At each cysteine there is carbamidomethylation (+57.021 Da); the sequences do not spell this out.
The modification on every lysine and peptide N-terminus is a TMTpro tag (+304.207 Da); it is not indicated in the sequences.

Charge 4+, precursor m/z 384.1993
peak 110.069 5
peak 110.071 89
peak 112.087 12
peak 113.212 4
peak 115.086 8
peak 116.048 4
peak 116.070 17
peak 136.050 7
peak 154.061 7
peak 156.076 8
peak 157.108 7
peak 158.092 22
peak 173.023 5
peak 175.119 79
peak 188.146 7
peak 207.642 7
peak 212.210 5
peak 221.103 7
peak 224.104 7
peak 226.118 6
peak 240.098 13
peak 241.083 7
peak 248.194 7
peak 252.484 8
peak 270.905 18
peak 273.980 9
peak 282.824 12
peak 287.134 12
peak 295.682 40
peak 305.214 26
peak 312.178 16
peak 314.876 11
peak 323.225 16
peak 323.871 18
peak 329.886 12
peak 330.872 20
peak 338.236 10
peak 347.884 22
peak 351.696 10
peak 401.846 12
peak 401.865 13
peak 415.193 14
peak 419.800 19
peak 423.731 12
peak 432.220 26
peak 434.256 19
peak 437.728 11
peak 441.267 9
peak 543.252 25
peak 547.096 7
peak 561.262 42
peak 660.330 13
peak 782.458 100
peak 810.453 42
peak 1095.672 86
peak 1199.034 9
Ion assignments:
mz,ion
110.071,H immonium
112.087,R-NH3 immonium
157.108,y1-H2O
158.092,y1-NH3
175.119,y1
287.134,y2-NH3
295.682,b2 2+
305.214,cleaved tag
415.193,y3-NH3
432.220,y3
434.256,b1
437.728,b4 2+
543.252,y4-H2O
561.262,y4
660.330,y5
810.453,b4-CH4SO
Call: ERM(ox)HVEQER
Reliability: almost certain, 99%
Not ruled out: none in contention
Modified residues: oxidation on M3
Explained intensity: 45%
Bond coverage: 6 of 8
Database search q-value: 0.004
From protein: Scaffold attachment factor B1 (Safb, D3YXK2)
Protein's organism: Mus musculus
Measured neutral mass: 1532.768 Da
Order taken from the database: M3-H4, Q7-E8

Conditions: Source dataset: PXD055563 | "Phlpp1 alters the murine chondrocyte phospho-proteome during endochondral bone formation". The sample is from Mus musculus. The sample: material: chondrocytes; extract: total protein (unenriched); fraction: 07. Proteolytic enzyme: trypsin. Mass spectrometer used: Orbitrap Fusion Lumos.